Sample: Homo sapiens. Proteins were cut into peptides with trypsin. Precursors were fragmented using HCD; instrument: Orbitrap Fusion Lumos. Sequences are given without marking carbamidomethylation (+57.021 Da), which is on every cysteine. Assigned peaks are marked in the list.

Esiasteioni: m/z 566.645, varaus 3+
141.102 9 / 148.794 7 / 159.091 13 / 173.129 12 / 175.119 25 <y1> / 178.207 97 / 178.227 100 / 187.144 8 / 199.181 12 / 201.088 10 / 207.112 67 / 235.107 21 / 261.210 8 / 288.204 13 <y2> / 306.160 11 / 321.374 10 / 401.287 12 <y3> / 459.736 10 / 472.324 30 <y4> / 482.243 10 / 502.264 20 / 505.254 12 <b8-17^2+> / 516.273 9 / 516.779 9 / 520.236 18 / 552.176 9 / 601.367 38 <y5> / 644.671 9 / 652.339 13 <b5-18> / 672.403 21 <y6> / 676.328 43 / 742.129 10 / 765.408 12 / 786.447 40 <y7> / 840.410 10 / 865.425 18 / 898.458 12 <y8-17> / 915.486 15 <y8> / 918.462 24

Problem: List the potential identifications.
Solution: EQK[+114.0429]LGLENAEALIR
Estimated probability: 99%

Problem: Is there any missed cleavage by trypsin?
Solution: The peptide contains none.

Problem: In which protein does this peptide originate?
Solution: RNA-binding protein RO60 (RO60, P10155), residues 50 to 63.